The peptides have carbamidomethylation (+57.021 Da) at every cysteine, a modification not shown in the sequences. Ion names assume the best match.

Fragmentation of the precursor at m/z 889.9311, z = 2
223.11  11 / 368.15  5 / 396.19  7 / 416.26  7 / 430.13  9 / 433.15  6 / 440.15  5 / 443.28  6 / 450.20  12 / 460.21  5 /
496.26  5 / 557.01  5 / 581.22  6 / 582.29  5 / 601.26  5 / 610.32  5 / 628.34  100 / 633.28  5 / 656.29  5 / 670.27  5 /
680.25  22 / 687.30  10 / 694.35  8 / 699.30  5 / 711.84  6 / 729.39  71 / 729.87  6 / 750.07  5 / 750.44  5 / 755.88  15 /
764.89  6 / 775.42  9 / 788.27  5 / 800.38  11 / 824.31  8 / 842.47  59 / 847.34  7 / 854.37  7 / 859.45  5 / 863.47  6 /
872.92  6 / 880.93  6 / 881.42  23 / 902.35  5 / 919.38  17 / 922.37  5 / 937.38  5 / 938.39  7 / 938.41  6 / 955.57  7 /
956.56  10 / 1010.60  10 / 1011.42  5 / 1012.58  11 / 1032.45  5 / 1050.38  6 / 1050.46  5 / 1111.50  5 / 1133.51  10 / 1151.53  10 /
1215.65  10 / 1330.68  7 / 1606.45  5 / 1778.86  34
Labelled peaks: {"416.26": "y3", "628.34": "y5", "729.39": "y6", "842.47": "y7", "955.57": "y8", "1012.58": "y9", "764.89": "y14^2+", "450.20": "b4", "680.25": "b6", "824.31": "b8", "937.38": "b9", "1050.46": "b10", "1151.53": "b11", "610.32": "y5-H2O", "755.88": "y14-H2O^2+", "919.38": "b9-H2O", "1032.45": "b10-H2O", "1133.51": "b11-H2O", "223.11": "a2", "880.93": "precursor-H2O^2+", "881.42": "precursor-NH3^2+", "1778.86": "precursor"}
Candidates, best first:
  SYAQDDSGLLTPDQLR (99%)
Chemical formula: C75H119N21O29; Matched intensity: 63%; Species: Chlamydomonas reinhardtii; Order not shown by the fragments: S1-Y2, A3-Q4, P12-D13, Q14-R16

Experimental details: organism=Chlamydomonas reinhardtii. Experimental condition: material: purified mitochondria; extract: immunoprecipitation eluate. Proteins were digested with trypsin. The instrument was Q Exactive.